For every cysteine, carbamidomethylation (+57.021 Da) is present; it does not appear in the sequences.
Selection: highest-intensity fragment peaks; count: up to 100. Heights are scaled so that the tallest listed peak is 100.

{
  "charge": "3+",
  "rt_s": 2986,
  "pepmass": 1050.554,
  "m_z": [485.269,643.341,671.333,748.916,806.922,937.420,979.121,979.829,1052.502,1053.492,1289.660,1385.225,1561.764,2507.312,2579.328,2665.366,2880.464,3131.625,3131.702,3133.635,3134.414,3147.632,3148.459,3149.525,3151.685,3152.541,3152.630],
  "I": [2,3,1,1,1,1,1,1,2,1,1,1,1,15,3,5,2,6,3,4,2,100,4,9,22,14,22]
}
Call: VGINTSAPDATLDIVAN(deam)TADNTKPDGLLVPR - less likely; alternatively VGINTSAPDATLDIVANTADN(deam)TKPDGLLVPR - less likely
Measured neutral mass: 3148.640 Da
Peak identities, assuming the first:
  485.269 b5
  643.341 b7
  748.916 y14++
  1289.660 y25++
  2507.312 y24
  2665.366 y26
  2880.464 y28

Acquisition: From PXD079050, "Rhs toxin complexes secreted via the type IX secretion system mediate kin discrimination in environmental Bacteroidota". This sample is of Chryseobacterium nematophagum origin. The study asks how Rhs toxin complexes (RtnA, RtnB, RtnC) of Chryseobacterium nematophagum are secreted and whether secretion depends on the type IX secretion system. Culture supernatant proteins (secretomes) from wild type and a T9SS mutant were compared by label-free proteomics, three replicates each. Sample details: material: culture supernatant (secreted proteins); genotype: wild type; time: overnight culture; extract: TCA precipitation. Enzymatic digestion was performed using trypsin. Acquired on timsTOF HT.